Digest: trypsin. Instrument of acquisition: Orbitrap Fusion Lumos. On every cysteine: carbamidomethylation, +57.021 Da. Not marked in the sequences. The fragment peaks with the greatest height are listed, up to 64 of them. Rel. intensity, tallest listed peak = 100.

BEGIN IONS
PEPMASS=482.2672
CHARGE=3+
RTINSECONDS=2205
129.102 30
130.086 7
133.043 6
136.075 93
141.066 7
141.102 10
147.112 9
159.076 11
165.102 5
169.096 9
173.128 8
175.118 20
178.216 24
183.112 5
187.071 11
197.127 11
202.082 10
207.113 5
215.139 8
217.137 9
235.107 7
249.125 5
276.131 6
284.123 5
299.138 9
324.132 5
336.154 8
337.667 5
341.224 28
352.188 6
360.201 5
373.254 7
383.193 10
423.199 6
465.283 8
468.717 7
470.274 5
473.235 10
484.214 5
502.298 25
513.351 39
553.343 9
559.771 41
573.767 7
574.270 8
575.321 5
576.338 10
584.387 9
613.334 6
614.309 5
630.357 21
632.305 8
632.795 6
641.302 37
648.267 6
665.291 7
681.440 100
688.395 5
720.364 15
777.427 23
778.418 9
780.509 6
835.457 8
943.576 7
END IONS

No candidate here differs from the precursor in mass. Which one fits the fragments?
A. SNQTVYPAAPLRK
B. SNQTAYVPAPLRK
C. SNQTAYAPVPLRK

The peptide is SNQTAYVPAPLRK (B).

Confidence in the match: 99%
Marked peaks:
  129.102 y1-H2O
  130.086 y1-NH3
  136.075 immonium Y
  147.112 y1
  202.082 b2
  336.154 int(TAY)
  341.224 y6^2+
  484.214 b5-H2O
  513.351 y4
  584.387 y5
  648.267 b6-NH3
  665.291 b6
  681.440 y6
  780.509 y7
  943.576 y8
Likely interfering peptide: GEFQEVVR [z=2] - y1 175.118, b2 187.071, y3 373.254, y4 502.298, y5 630.357, y6 777.427